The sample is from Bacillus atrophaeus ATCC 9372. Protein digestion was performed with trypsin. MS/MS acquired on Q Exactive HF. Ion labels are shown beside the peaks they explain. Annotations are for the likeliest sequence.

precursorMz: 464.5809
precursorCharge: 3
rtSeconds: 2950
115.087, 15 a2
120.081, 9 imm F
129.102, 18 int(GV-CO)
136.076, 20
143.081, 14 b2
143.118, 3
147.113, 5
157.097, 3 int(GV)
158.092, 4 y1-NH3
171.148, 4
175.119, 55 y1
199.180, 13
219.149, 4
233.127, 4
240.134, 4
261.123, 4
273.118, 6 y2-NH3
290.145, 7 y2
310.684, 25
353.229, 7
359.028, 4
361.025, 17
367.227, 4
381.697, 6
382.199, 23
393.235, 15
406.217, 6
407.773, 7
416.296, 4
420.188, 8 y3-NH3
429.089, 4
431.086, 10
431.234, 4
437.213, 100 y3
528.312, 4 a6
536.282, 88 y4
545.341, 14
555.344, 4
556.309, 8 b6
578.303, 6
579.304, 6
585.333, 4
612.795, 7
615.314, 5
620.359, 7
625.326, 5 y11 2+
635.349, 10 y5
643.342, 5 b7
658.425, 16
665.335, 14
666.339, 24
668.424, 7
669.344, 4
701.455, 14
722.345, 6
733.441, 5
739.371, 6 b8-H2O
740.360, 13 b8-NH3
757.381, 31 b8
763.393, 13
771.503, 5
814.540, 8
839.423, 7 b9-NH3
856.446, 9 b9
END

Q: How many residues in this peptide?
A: Number of residues: 13.

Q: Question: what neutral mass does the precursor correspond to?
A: Applying (m/z − 1.00728) × 3 yields 1390.721 Da.

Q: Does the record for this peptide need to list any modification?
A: No, nothing to report.

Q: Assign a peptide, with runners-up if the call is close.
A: AAEKGVSNVVFDR
P(correct): 99%

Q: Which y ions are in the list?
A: y1, y2, y3, y4, y5 and y11.

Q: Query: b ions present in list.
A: b2, b6, b7, b8 and b9.

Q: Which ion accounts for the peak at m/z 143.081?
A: The annotation at m/z 143.081 is b2, which stands for the first 2 residues (AA), charge 1+.

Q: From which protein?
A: Large ribosomal subunit protein uL18 (rplR, A0ABM7DLF8), residues 85 to 97.